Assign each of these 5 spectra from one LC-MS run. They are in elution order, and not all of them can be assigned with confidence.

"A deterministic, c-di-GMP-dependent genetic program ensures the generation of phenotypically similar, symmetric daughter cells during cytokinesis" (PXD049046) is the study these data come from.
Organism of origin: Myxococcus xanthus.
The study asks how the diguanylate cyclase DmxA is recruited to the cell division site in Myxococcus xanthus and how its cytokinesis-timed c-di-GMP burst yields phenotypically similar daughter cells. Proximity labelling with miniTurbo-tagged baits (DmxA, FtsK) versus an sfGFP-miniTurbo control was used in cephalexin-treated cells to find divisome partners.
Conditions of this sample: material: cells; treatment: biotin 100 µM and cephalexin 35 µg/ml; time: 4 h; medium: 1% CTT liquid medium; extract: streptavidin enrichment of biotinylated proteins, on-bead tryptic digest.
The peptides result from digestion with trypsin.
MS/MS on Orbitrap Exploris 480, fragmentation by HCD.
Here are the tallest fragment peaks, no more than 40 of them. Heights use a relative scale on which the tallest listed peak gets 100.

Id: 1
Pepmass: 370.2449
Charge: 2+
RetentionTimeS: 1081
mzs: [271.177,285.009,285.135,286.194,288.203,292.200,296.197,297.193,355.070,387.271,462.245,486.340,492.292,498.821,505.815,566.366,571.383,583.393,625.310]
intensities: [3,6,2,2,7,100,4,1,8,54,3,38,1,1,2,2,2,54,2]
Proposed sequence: GVPVVLR (prob. 0.85)
Modified residues: none; Bond coverage: 4 of 6; Organism: Myxococcus xanthus; Order not fixed by the main ion series: G1-V2, L6-R7
Labelled peaks: 271.177: y2-NH3; 288.203: y2; 292.200: y5++; 296.197: int(VPV); 387.271: y3; 486.340: y4; 566.366: y5-NH3; 583.393: y5

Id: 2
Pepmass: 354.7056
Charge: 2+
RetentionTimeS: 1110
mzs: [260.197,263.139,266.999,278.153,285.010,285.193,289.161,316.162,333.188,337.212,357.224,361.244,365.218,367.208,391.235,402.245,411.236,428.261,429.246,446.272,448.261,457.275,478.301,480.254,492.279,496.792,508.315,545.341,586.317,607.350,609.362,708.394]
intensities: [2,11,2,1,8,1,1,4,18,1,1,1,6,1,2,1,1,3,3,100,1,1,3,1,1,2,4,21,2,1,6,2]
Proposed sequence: TGKGFAK (prob. 0.25)
Labelled peaks: 365.218: y3; 607.350: y6
Probably mixed in: AGKVTELFAK [z=3] - 457.275: b5; 478.301: y4; 586.317: b6; 708.394: y6

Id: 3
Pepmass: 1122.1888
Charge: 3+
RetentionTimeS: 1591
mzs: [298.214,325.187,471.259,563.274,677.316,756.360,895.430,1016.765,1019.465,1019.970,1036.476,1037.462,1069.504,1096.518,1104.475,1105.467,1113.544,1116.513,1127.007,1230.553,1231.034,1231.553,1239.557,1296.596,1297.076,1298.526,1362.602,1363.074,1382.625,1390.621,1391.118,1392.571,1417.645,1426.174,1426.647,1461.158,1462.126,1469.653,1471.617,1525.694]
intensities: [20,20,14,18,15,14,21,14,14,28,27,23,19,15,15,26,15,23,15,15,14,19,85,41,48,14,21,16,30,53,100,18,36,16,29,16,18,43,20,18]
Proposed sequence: unknown

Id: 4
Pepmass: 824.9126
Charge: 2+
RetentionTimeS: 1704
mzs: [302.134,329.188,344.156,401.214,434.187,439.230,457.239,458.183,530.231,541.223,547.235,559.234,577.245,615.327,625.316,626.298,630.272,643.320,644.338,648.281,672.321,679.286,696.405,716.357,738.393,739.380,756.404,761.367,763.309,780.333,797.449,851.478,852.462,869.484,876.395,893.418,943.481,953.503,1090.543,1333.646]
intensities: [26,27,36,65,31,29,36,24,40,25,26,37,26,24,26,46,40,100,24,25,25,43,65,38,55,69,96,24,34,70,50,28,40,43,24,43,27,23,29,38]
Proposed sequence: no peptide assigned

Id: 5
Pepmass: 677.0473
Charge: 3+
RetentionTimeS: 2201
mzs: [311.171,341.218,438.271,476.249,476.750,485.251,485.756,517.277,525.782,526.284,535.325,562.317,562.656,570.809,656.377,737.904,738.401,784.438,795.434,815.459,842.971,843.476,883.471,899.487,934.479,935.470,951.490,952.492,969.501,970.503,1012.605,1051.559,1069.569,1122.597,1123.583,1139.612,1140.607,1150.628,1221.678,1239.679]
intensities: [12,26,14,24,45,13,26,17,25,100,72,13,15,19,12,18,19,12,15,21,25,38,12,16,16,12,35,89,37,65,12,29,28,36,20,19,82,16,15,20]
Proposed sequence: TLEPLYDAIINHIPPPPK via the M+1 peak (prob. 0.90)
Modified residues: none; Bond coverage: 7 of 17; Order not fixed by the main ion series: T1-E3, P4-L5, D7-I9, I10-I13, P16-K18
Labelled peaks: 341.218: y3; 438.271: y4; 535.325: y5; 562.317: y15+++; 562.656: y15+++ M+1; 656.377: y12++; 737.904: y13++; 738.401: b13-H2O++; 842.971: y15++; 843.476: y15++ M+1; 1012.605: y9